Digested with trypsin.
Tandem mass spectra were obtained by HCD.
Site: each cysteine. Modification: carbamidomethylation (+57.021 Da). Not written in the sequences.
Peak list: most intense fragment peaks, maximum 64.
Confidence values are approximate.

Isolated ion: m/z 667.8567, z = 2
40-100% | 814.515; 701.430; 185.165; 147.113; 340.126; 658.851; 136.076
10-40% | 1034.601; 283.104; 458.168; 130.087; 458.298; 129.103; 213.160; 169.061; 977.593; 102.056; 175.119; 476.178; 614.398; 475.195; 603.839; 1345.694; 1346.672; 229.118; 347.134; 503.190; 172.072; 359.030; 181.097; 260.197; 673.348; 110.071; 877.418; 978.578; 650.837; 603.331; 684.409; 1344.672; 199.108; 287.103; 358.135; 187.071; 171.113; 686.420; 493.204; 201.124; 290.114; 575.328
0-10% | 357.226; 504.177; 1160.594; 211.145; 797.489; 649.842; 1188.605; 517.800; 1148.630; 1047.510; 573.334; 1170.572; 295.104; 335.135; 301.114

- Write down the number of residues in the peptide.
  The peptide has 12 residues.

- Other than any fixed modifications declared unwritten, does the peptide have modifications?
  No.

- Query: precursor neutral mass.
  That works out to 1333.699 Da: (m/z − 1.00728) × 2.

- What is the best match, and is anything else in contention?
  EGNGYISRPTLK (prob. 0.99)

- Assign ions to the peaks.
  102.056 -> a(1), 129.103 -> y(1)-H2O, 130.087 -> y(1)-NH3, 136.076 -> imm. Y, 147.113 -> y(1), 169.061 -> b(2)-H2O, 171.113 -> internal-PT-CO, 172.072 -> internal-GN, 181.097 -> internal-PT-H2O, 187.071 -> b(2), 199.108 -> internal-PT, 201.124 -> internal-IS, 260.197 -> y(2), 283.104 -> b(3)-H2O, 301.114 -> b(3), 335.135 -> internal-NGY, 340.126 -> b(4)-H2O, 357.226 -> internal-ISR, 358.135 -> b(4), 458.298 -> y(4), 503.190 -> b(5)-H2O, 504.177 -> b(5)-NH3, 517.800 -> y(9)++, 603.331 -> y(11)++, 614.398 -> y(5), 658.851 -> prec-H2O++, 684.409 -> y(6)-NH3, 701.430 -> y(6), 797.489 -> y(7)-NH3, 814.515 -> y(7), 877.418 -> b(8), 1034.601 -> y(9), 1148.630 -> y(10), 1188.605 -> b(11)

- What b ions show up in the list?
  b2, b3, b4, b8 and b11.

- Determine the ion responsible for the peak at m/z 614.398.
  m/z 614.398 is y(5): the last 5 residues (RPTLK), charge 1+.

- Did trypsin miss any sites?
  There are none.

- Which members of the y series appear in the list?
  y1, y2, y4, y5, y6, y7, y9, y10 and y11.